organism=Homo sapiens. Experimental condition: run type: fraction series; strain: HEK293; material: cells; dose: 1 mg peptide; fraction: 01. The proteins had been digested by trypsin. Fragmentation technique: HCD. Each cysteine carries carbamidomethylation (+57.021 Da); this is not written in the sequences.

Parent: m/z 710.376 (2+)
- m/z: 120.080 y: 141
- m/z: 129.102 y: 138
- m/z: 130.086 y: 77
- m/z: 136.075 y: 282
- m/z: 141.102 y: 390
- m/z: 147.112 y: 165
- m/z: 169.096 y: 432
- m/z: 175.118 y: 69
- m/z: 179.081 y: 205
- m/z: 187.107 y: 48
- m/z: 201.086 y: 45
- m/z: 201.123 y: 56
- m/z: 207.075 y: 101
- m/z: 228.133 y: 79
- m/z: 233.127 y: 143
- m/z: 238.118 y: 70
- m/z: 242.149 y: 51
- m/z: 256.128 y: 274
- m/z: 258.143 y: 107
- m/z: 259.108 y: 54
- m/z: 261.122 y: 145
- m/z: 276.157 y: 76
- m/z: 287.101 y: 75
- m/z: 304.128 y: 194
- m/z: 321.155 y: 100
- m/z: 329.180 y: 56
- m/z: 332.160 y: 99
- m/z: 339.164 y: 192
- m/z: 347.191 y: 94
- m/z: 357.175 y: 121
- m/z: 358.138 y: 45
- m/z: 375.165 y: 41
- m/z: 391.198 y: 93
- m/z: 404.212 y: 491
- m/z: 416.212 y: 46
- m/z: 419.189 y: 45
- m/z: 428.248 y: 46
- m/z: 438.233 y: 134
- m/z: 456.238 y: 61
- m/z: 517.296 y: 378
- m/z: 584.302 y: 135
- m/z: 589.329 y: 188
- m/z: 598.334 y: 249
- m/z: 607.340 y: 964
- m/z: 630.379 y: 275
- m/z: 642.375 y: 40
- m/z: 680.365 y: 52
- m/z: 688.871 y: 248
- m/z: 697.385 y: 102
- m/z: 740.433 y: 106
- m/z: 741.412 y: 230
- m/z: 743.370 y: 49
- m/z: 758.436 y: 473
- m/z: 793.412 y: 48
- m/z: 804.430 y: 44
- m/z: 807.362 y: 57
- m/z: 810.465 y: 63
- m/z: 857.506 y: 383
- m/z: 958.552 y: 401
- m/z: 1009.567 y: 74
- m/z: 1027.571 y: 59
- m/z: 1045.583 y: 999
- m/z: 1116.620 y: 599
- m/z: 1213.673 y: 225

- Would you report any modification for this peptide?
  Yes. Modification(s): carbamylation on the N-terminus.

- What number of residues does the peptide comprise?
  The peptide has 13 residues.

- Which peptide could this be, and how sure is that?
  1. [Carbamyl]-YPASTVQILGAEK (0.99)

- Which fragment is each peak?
  y10 at 1045.583 | y12 2+ at 607.340 | y11 at 1116.620 | y4 at 404.212 | y7 at 758.436 | internal PA at 169.096 | y9 at 958.552 | internal PA-CO at 141.102 | y8 at 857.506 | y5 at 517.296 | imm. Y at 136.075 | y6 at 630.379 | internal PAS at 256.128 | y12-H2O 2+ at 598.334 | y7-NH3 at 741.412 | y12 at 1213.673 | a1 at 179.081 | b2 at 304.128 | y1 at 147.112 | y1-H2O at 129.102 | internal PASTVQ at 584.302 | internal PAST at 357.175 | y2-H2O at 258.143 | y7-H2O at 740.433 | b1 at 207.075 | y3 at 347.191 | internal VQ at 228.133 | y1-NH3 at 130.086 | y2 at 276.157 | internal PAS-H2O at 238.118 | y10-H2O at 1027.571 | internal TV at 201.123 | y3-H2O at 329.180 | internal QI at 242.149 | internal STVQ at 416.212 | internal AE at 201.086 | b3 at 375.165

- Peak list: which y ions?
  y1, y2, y3, y4, y5, y6, y7, y8, y9, y10, y11 and y12.

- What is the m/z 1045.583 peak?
  The peak at m/z 1045.583 belongs to y10, i.e. the last 10 residues (STVQILGAEK), charge 1+.